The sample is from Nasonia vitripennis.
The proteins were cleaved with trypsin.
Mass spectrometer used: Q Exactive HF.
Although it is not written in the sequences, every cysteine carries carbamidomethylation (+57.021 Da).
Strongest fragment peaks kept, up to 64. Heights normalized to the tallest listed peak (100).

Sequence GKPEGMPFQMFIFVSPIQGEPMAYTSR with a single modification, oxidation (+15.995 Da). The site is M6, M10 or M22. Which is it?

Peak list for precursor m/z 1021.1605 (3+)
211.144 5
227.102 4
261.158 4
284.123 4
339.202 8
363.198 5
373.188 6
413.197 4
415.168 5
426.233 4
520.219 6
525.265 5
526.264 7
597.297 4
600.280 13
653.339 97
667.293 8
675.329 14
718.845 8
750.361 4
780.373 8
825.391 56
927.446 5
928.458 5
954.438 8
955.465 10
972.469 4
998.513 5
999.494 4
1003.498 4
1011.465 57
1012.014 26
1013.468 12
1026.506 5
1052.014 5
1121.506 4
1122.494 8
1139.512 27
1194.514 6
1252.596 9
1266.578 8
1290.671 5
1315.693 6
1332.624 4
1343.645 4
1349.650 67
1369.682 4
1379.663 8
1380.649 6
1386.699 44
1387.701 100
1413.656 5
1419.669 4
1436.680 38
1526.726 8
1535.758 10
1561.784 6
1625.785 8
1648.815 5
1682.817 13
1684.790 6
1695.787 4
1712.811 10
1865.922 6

site: M10 | peptide: GKPEGMPFQM[+15.9949]FIFVSPIQGEPMAYTSR. The observation of b6 at 600.280 and b9 at 972.469 is consistent with M10 and inconsistent with M6. Agreement with y7 at 825.391, y9 at 1011.465 and y12 at 1349.650 is found for M10 but not for M22.

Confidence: 99%
Ions assigned: 1349.650 y12, 1011.465 y9, 825.391 y7, 1436.680 y13, 1139.512 y10, 675.329 y12++, 600.280 b6, 1682.817 y15, 1535.758 y14, 1712.811 b15, 1252.596 y11, 718.845 y13++, 780.373 internal PFQM[+15.9949]FI, 1379.663 b12, 1122.494 y10-NH3, 954.438 y8, 1625.785 b14, 339.202 internal PIQ, 667.293 internal PFQM[+15.9949]F, 1266.578 b11, 1526.726 b13, 526.264 y4, 520.219 internal PFQM[+15.9949], 1561.784 b14-CH4SO, 373.188 internal PFQ, 525.265 internal PIQGE, 1648.815 b15-CH4SO, 211.144 internal PI, 363.198 y3, 227.102 internal PE, 426.233 internal SPIQ, 284.123 internal PEG, 1419.669 y13-NH3, 597.297 y5, 1121.506 y10-H2O, 972.469 b9, 1332.624 y12-NH3, 1695.787 b15-NH3, 413.197 y7++, 261.158 internal FI